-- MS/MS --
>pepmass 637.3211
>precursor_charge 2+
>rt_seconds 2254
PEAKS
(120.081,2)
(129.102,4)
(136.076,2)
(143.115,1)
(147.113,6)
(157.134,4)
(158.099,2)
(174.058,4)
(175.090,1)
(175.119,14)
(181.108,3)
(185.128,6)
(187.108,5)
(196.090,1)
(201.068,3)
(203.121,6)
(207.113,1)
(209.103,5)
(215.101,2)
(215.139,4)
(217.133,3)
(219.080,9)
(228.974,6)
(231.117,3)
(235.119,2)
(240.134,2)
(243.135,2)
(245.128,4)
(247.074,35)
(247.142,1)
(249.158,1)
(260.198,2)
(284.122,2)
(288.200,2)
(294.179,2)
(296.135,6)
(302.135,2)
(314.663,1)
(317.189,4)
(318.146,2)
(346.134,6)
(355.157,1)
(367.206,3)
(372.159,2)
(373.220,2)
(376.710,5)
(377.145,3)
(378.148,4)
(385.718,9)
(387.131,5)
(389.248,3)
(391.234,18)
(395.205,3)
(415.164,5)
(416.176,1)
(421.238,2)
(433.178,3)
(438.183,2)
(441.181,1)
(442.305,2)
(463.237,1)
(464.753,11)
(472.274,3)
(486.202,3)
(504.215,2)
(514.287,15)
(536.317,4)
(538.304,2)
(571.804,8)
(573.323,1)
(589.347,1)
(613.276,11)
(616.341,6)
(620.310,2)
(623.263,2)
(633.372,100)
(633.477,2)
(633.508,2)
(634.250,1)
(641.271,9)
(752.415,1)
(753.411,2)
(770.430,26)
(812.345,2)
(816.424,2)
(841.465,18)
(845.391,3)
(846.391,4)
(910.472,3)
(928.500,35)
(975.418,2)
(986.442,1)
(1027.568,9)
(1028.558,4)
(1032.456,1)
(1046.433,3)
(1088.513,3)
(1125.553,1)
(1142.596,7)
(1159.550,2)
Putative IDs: {"MDVSAHPFTIR": 0.99}
Molecular formula: C56H88N16O16S; Theoretical neutral mass: 1272.6285 Da; Share of listed intensity explained: 72%
Annotation: 120.081 [immonium F], 175.119 [y1], 181.108 [internal AH-CO], 187.108 [internal VS], 209.103 [internal AH], 215.101 [internal DV], 215.139 [internal TI], 217.133 [internal PF-CO], 219.080 [a2], 235.119 [internal HP], 245.128 [internal PF], 247.074 [b2], 284.122 [internal DVS-H2O], 288.200 [y2], 296.135 [internal SAH], 302.135 [internal DVS], 317.189 [y5++], 318.146 [a3], 376.710 [y6-H2O++], 385.718 [y6++], 389.248 [y3], 395.205 [internal VSAH], 415.164 [b4-H2O], 421.238 [y7++], 433.178 [b4], 464.753 [y8++], 486.202 [b5-H2O], 504.215 [b5], 514.287 [y9++], 536.317 [y4], 571.804 [y10++], 613.276 [a6], 616.341 [y5-NH3], 623.263 [b6-H2O], 633.372 [y5], 641.271 [b6], 752.415 [y6-H2O], 753.411 [y6-NH3], 770.430 [y6], 841.465 [y7], 928.500 [y8], 986.442 [b9], 1027.568 [y9], 1142.596 [y10]

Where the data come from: Experimental condition: organism: Metallosphaera javensis and Candidatus Micrarchaeota ARM-1; material: whole cells; treatment: co-culture with symbiont ARM-1. Protease: trypsin. The measurements used Orbitrap Exploris 480 as the mass spectrometer and HCD for fragmentation.